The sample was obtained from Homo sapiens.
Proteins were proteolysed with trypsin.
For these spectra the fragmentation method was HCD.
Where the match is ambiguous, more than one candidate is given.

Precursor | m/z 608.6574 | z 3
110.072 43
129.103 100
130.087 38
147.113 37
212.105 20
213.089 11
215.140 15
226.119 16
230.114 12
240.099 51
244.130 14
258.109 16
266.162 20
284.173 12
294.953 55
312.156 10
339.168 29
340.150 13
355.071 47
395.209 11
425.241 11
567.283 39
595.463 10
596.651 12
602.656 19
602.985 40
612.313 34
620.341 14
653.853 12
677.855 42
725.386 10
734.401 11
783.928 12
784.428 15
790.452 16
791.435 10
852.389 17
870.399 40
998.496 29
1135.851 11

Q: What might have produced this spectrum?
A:
- QEVIDKLKEEAEQHK	99%

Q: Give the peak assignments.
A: 110.072 (immonium H); 129.103 (y1-18); 130.087 (y1-17); 147.113 (y1); 230.114 (a2); 240.099 (b2-18); 244.130 (int DK); 258.109 (b2); 266.162 (y2-18); 284.173 (y2); 339.168 (b3-18); 340.150 (b3-17); 395.209 (y3-17); 567.283 (b5-18); 602.656 (precursor-18(3+)); 602.985 (precursor-17(3+)); 612.313 (y5); 620.341 (y10(2+)); 677.855 (y11(2+)); 725.386 (y12-18(2+)); 734.401 (y12(2+)); 783.928 (y13(2+)); 784.428 (y13(2+) 13C); 852.389 (y7-18); 870.399 (y7); 998.496 (y8)

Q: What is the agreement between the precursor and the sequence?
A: Computed m/z 608.6548, giving +4.3 ppm error.